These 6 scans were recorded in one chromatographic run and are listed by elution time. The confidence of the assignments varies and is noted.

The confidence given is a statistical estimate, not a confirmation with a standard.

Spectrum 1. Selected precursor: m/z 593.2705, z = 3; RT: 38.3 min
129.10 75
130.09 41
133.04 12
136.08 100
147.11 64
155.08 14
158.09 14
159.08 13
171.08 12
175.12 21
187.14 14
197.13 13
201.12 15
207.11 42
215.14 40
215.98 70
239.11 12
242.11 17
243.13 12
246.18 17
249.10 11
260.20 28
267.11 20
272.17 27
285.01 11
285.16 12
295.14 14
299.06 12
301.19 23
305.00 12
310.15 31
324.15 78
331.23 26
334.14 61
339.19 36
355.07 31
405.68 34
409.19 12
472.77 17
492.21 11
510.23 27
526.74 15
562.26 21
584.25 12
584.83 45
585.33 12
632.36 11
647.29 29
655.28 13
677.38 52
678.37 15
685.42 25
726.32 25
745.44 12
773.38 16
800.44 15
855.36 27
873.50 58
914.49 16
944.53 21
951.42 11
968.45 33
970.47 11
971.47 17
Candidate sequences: no peptide assigned

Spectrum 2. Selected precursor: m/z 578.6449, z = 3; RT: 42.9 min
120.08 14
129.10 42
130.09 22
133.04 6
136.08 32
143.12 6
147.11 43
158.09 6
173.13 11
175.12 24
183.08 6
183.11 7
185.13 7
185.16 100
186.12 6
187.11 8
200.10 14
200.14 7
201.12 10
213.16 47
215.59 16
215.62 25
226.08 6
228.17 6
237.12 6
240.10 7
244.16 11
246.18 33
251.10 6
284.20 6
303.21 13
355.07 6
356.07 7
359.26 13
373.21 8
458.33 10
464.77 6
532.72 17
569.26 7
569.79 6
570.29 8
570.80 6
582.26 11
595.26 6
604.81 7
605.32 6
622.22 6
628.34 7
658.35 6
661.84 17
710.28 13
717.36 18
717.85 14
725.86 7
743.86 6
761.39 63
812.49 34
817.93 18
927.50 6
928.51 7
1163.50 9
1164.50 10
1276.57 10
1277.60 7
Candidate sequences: not identified

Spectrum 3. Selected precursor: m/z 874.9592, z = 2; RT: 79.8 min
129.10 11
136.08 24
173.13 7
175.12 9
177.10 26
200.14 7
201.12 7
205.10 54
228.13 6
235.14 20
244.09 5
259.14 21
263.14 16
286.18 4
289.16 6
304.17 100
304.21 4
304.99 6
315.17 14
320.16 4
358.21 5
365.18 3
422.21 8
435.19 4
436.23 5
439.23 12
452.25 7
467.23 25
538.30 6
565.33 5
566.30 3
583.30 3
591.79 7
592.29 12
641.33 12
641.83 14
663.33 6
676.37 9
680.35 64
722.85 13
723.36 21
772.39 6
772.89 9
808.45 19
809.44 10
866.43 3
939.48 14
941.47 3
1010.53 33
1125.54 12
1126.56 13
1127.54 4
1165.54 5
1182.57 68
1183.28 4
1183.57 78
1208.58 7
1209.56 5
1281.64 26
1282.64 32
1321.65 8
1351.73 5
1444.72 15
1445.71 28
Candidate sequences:
1. TVNILDNDEAVIGFTK [medium]
Annotated peaks:
452.25	y4
565.33	y5
1208.58	y11
1321.65	y12
201.12	b2
315.17	b3
129.10	y1-H2O
173.13	a2
866.43	p-NH3^2

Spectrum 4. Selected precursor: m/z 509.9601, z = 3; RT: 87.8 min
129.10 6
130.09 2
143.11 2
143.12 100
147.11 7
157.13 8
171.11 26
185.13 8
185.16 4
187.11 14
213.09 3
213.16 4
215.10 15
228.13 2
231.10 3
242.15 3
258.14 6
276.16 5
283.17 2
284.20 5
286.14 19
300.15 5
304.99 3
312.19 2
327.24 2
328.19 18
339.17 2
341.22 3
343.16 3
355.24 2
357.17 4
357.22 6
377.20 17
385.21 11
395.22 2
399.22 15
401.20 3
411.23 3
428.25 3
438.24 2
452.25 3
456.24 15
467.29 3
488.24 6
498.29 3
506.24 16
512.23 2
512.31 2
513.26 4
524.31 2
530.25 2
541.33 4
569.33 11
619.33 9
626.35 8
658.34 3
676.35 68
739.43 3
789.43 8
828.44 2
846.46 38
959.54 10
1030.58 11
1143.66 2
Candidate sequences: no peptide assigned

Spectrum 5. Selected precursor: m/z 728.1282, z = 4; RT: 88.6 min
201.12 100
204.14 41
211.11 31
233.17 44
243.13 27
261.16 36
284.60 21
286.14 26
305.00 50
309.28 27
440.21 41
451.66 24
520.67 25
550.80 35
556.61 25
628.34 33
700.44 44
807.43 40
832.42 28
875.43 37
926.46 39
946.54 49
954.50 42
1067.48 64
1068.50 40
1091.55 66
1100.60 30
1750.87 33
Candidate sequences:
1. EVGATLGVPVHVFGTETHMTAVVGMALGK with an M+1 precursor [low]
Annotated peaks:
204.14	y2
946.54	y10
875.43	y17^2
1091.55	y21^2
286.14	b3
628.34	b7
211.11	b2-H2O
440.21	b5-H2O
201.12	a2

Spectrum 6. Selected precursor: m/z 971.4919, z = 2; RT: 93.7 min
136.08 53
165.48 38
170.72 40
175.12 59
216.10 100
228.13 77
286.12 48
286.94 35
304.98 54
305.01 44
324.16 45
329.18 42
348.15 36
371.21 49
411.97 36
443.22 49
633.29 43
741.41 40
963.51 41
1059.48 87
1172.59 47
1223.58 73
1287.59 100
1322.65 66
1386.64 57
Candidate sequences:
1. TNLNLVDIYNM(+15.99)IEAFR [fairly high]
Calculated mass: 1940.9666 Da | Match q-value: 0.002
Annotated peaks:
175.12	y1
1059.48	y8
1172.59	y9
1287.59	y10
216.10	b2
329.18	b3
443.22	b4
348.15	int. EAF
136.08	imm Y

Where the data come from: The digestion used trypsin. Mass spectrometer: Q Exactive HF-X. Fragmentation method: HCD.